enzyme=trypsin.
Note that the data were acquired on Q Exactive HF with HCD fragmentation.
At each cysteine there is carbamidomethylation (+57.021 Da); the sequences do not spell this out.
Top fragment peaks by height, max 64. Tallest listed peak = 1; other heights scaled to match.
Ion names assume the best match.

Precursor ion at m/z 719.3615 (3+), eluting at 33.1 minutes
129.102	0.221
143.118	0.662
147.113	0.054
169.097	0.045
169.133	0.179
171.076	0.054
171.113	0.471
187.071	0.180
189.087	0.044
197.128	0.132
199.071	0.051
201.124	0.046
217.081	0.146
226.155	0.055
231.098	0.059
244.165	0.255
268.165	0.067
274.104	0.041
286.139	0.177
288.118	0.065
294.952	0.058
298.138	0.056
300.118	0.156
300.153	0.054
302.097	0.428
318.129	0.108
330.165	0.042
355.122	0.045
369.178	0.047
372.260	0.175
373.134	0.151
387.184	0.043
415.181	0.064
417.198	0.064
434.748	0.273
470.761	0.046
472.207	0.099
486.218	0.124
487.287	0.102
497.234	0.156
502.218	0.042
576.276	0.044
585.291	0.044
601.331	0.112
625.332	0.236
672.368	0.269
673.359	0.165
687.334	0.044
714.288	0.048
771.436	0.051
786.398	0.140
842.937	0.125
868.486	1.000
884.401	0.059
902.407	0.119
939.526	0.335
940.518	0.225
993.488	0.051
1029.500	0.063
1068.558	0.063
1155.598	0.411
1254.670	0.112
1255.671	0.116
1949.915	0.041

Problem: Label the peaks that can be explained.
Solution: y1 at 147.113, y2 at 244.165, y3 at 372.260, y4 at 487.287, y5 at 601.331, y6 at 672.368, y7 at 771.436, y8 at 868.486, y8²⁺ at 434.748, y9 at 939.526, y10 at 1068.558, y11 at 1155.598, y12 at 1254.670, y15²⁺ at 786.398, y16²⁺ at 842.937, y19²⁺ at 993.488, b2 at 171.113, b3 at 286.139, b5 at 472.207, b6 at 585.291, b9 at 902.407, y1-H2O at 129.102, y2-H2O at 226.155, b9-H2O at 884.401, a2 at 143.118, AP internal at 169.097, PV-CO internal at 169.133, ST-H2O internal at 171.076, AD internal at 187.071, ST internal at 189.087, PV internal at 197.128, SE-H2O internal at 199.071, IS internal at 201.124, SE internal at 217.081, TE internal at 231.098, APV internal at 268.165, SEA internal at 288.118, EAP internal at 298.138, STE-H2O internal at 300.118, GQ[+0.9840]I internal at 300.153, DGQ[+0.9840] internal at 302.097, STE internal at 318.129, Q[+0.9840]IS internal at 330.165, ADGQ[+0.9840] internal at 373.134, GQ[+0.9840]IS internal at 387.184, DGQ[+0.9840]I internal at 415.181, STEV internal at 417.198, PVAND internal at 497.234, PVANDK internal at 625.332, y12 isotope at 1255.671

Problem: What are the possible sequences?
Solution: VADGQ[+0.9840]ISTEVSEAPVANDKPK 95%

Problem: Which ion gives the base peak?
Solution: The peak at m/z 868.486 is the ion y8, which here means the last 8 residues (PVANDKPK), charge 1+.

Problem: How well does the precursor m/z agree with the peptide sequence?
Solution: Since the calculated m/z is 719.3621, the error works out to -0.8 ppm.